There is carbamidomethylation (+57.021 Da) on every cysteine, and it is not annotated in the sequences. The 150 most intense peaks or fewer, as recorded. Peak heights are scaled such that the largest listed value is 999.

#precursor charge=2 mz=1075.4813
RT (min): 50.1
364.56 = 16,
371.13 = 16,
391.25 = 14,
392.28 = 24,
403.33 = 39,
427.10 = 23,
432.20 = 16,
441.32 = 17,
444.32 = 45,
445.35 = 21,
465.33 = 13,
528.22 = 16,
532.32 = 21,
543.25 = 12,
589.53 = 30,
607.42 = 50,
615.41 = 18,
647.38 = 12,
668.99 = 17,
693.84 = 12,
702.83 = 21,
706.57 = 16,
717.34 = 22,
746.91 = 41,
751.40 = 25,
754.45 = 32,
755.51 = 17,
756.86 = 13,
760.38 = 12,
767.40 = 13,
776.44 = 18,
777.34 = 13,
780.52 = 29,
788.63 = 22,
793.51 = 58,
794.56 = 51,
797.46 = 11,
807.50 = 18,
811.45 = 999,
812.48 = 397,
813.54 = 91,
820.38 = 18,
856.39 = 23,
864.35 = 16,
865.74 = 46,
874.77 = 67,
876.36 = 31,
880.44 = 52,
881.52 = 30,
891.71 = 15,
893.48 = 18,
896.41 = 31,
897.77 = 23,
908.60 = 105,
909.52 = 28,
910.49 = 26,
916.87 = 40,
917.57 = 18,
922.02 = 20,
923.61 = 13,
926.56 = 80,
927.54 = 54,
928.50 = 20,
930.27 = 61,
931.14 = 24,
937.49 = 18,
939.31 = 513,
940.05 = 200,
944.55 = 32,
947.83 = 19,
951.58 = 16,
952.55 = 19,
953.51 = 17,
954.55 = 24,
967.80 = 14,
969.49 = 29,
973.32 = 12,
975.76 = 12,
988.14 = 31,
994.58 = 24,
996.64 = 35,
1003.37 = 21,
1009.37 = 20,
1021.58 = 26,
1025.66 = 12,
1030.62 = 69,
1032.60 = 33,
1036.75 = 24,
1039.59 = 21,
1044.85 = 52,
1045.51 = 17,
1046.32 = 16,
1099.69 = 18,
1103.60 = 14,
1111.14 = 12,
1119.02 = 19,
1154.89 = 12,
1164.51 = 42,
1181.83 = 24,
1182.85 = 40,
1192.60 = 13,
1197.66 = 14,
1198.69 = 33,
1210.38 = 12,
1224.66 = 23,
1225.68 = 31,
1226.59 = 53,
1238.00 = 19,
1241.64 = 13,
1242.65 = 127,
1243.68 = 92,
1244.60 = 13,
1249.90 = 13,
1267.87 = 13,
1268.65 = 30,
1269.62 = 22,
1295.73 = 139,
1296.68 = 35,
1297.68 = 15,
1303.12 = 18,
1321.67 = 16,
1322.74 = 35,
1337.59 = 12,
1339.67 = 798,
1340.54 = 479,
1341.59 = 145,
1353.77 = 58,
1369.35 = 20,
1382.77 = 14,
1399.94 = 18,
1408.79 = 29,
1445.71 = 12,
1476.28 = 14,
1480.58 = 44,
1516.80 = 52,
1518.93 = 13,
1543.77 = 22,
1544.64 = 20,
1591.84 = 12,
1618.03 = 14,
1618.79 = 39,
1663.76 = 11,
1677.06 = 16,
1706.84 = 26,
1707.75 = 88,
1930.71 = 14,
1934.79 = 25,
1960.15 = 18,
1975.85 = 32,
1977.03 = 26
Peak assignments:
y7 811.45
b11 1339.67
y15^2 939.31
b11+i 1340.54
y7+i 812.48
y10 1242.65
b8 or y8-H2O 908.60
y10+i 1243.68
y8 926.56
y7-H2O 793.51
y11-NH3 1353.77
y8+i 927.54
y12-NH3 1516.80
a8 880.44
y5 607.42
y4 444.32
b4 403.33
y16^2 996.64
b17 1975.85
y6 754.45
y10-NH3 1225.68
b7 780.52
b17+i 1977.03
b14 1706.84
b13 1543.77
b13+i 1544.64
y6+i 755.51
Assignment: TGDEITYQCRN[+0.9840]GFYPATR (0.99)
Modified residues: deamidation on N11; Precursor error: -2.5 ppm; Matched intensity: 56%; Cleavages seen: 11 of 17; Order not shown by the fragments: T1-G2, I5-Y7, C9-R10, P15-T17

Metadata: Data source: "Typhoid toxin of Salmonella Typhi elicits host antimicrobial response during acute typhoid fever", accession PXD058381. Organism: Homo sapiens. Plasma proteomics of human participants challenged with wild-type toxigenic or toxin-negative Salmonella Typhi, compared with uninfected baseline samples. The study asks which host proteins are released in response to typhoid toxin during bacteraemia. Recorded for this sample: material: blood plasma, immunodepleted of 14 abundant proteins. The protein sample was treated with trypsin for digestion. Spectra were acquired by CID fragmentation; the instrument was LTQ Orbitrap Elite. Fragment tolerance: 0.5 m/z.